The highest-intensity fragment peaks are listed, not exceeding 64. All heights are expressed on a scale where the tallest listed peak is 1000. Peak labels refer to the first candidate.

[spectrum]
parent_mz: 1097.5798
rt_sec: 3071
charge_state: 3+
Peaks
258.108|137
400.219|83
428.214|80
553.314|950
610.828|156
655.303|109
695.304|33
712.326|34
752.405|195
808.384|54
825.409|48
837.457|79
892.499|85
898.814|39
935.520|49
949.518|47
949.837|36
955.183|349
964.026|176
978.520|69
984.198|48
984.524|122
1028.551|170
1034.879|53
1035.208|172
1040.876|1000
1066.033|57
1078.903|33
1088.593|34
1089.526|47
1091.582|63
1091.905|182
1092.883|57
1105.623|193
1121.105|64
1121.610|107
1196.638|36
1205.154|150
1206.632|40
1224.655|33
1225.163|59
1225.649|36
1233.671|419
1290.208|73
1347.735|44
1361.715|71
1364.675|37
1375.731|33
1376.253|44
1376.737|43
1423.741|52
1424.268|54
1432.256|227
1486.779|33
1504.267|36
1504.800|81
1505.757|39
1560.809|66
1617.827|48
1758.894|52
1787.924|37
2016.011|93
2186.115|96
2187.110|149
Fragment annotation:
* 892.499 = y10
* 1105.623 = y12 +GR
* 553.314 = y12^2
* 610.828 = y13^2 +D
* 752.405 = y16^2 +P(ox)GI
* 837.457 = y18^2 +GL
* 935.520 = y20^2 +PV
* 964.026 = y21^2 +G
* 1028.551 = y22^2 +E
* 1121.105 = y24^2 +GK
* 1205.154 = y26^2 +PA
* 1233.671 = y27^2 +G
* 1290.208 = y28^2 +I
* 1375.731 = y30^2 +GN
* 1432.256 = y31^2 +P(ox)
* 1560.809 = y34^2 +P(ox)GS
* 1040.876 = y34^3
* 428.214 = b5
* 712.326 = b8 +P(ox)GN
* 825.409 = b9 +I
* 1364.675 = b15
* 1617.827 = b18 +GPV
* 1787.924 = b20 +GL
* 2186.115 = b24
* 1088.593 = y12-NH3
* 1486.779 = y16-NH3
* 1196.638 = y26-NH3^2
* 1224.655 = y27-H2O^2
* 1225.163 = y27-NH3^2
* 1423.741 = y31-NH3^2
* 695.304 = b8-NH3
* 808.384 = b9-NH3
* 1089.526 = b13-H2O
* 400.219 = a5
* 1091.582 = prec-H2O^3
* 1091.905 = prec-NH3^3
* 258.108 = int(P(ox)GS)
* 1121.610 = y24^2 iso1
* 2187.110 = b24 iso1
Candidates:
1) GLP(ox)GSP(ox)GNIGPAGKEGPVGLP(ox)GIDGRPGPIGPAGAR, 40%
Precursor neutral mass: 3289.718 Da

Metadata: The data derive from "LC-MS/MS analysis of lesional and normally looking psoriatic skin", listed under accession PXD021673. The sample under study is from Homo sapiens. Label-free proteomics of skin biopsies comparing lesional and normally looking (uninvolved) skin of plaque psoriasis patients with skin of healthy volunteers. Each patient gave a paired lesional and uninvolved biopsy; volunteers gave one biopsy each (5 per group). Differentially expressed proteins were examined for metabolic changes and estrogen-responsive proteins. Punch biopsies homogenised in liquid nitrogen, SDC lysis with TCEP/chloroacetamide, trypsin digestion, SDB-RPS StageTip cleanup; nano-LC on C18 column (55 min gradient), Q Exactive Plus DDA with HCD, label-free MaxQuant quantification. For digestion, trypsin was used. Fragmentation | HCD.